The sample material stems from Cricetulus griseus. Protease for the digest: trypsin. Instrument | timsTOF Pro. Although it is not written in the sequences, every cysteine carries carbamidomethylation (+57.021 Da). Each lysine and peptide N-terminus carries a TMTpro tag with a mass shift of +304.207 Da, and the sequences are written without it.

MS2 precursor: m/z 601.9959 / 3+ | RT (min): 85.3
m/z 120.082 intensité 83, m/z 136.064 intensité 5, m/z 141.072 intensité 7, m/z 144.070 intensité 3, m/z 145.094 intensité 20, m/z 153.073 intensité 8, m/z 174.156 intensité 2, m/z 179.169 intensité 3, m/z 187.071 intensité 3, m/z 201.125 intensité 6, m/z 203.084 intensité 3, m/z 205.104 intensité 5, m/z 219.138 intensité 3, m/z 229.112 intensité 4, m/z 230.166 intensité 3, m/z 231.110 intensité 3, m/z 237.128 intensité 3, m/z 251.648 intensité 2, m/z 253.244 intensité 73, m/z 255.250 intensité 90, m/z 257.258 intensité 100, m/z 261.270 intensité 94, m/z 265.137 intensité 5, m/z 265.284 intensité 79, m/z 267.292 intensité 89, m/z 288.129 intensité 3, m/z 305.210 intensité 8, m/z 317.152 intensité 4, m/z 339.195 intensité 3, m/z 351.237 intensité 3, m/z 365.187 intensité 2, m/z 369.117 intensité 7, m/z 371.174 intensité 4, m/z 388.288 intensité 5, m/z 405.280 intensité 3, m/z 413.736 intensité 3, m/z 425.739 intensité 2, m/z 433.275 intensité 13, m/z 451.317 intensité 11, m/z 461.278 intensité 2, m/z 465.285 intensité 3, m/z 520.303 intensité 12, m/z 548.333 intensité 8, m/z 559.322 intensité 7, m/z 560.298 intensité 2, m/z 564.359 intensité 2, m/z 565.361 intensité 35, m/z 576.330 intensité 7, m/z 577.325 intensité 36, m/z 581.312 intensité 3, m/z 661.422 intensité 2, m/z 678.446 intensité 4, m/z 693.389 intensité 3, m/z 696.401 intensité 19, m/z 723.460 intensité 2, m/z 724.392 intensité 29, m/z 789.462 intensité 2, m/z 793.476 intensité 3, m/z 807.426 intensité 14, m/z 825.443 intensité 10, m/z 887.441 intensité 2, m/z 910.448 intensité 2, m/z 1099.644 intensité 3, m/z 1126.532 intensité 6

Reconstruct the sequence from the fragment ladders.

For the precursor at m/z 601.9959 in charge state 3+, the neutral mass is 1802.966 Da.

y-ion series, C-terminus onward, starting at 19.018 (water plus a proton):
y1 451.317: +432.299 = K(+304.21)
y2 565.361: +114.044 = N
y3 678.446: +113.085 = L/I
y4 793.476: +115.030 = D
Subtracting the last y ion from MH+: 1010.50 = a gap, not read here

Start at 1.007 (a proton) and follow the b series from the N-terminus:
b1 433.275: +432.268 = Q with the terminal +304.21
b2 520.303: +87.028 = S
b3 577.325: +57.022 = G
b4 724.392: +147.067 = F
b5 825.443: +101.051 = T
b ion 1126.532: +301.089 = a gap, perhaps D + W
Last b ion to MH+ minus water: 659.43 = a gap, not read here

Between the cleavages of b 825.443 and y 793.476, by the precursor mass: 186.06 = a gap, perhaps W, or A + D, or E + G

From these steps alone: QSGFT<gap 186.06>DLNK. Leu and Ile weigh the same, so both are written L.

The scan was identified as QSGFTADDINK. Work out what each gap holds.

AD accounts for the 186.06 gap (calc. 186.064).
Whole peptide: calculated 1802.966 Da, measured 1802.966.

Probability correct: 99%
Assigned peaks:
m/z 120.082: immonium F
m/z 405.280: a1
m/z 433.275: b1
m/z 451.317: y1
m/z 520.303: b2
m/z 548.333: y2-NH3
m/z 559.322: b3-H2O
m/z 560.298: b3-NH3
m/z 565.361: y2
m/z 577.325: b3
m/z 661.422: y3-NH3
m/z 678.446: y3
m/z 696.401: a4
m/z 724.392: b4
m/z 793.476: y4
m/z 807.426: b5-H2O
m/z 825.443: b5
m/z 1126.532: b8